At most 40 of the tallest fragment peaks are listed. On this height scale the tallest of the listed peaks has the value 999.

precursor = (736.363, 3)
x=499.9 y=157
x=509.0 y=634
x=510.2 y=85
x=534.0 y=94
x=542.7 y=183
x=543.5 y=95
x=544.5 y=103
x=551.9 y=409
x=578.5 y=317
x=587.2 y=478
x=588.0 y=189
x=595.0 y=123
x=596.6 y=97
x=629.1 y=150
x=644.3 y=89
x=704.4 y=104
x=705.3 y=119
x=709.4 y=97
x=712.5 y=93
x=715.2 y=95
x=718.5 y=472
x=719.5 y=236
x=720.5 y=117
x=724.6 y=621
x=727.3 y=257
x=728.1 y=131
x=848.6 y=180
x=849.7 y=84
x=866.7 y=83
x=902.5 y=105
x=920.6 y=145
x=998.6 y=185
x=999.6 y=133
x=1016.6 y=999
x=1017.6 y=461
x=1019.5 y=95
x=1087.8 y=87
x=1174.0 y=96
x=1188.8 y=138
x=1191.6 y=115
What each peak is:
* 848.6 = y8
* 1016.6 = y10
* 509.0 = y10 2+
* 1087.8 = y11
* 544.5 = y11 2+
* 1188.8 = y12
* 595.0 = y12 2+
* 920.6 = b8
* 1019.5 = b9
* 1191.6 = b11
* 596.6 = b11 2+
* 551.9 = b10-H2O 2+
* 902.5 = b8-H2O or y9-NH3
* 849.7 = y8 isotope
* 1017.6 = y10 isotope
Sequences that fit:
- EVM(ox)TSENLVTAPAGTTLEEAK, fairly high, 90%
Theoretical neutral mass: 2206.0675 Da
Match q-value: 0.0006
Organism: Butyrivibrio fibrisolvens
Observed mass: 2206.067 Da
Order not shown by the fragments: E1-L8, P12-A13, G14-K21

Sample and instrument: Sample details: medium: YCFA medium. Digestion of the proteins employed trypsin. MS2 fragmentation method: CID. Fragment masses are of low resolution, good to about 0.5 m/z.